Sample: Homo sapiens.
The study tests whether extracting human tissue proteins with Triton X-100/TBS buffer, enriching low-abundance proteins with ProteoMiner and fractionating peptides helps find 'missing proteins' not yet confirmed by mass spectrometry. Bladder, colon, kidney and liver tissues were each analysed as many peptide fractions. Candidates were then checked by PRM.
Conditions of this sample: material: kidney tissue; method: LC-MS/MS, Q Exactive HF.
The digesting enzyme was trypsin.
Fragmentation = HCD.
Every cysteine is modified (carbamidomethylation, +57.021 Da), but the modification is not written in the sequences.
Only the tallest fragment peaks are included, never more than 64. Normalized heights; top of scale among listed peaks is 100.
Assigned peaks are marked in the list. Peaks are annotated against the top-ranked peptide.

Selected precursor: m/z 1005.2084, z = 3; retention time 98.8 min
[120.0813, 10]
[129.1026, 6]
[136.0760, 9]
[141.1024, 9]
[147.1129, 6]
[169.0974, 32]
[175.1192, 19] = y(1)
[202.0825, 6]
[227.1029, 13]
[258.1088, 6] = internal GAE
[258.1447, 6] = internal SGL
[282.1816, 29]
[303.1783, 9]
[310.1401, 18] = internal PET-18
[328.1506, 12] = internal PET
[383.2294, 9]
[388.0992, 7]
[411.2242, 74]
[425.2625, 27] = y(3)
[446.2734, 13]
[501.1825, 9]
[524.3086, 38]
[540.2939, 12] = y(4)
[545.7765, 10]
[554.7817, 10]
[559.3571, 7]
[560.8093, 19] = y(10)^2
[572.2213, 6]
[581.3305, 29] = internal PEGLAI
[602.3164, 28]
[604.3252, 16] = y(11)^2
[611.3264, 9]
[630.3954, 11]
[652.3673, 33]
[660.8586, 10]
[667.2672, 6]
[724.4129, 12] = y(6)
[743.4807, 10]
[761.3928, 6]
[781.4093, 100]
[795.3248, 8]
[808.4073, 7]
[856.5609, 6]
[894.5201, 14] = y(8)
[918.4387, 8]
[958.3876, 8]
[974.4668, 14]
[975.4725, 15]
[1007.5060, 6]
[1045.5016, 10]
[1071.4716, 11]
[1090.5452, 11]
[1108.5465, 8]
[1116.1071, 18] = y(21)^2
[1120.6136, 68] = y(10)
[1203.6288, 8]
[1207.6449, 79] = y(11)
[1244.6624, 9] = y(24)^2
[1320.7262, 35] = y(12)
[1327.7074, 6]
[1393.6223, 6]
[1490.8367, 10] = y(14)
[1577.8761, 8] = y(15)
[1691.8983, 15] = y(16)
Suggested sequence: (+42.01)-AGLELGAEPETIVNSGLISPEGLAIDHIR - 90%
Modifications: acetylation on the N-terminus
Elemental formula: C132H217N35O45
Bonds covered: 13 of 28
Protein: Nidogen-2 (NID2, Q14112)
Precursor neutral mass: 3012.603 Da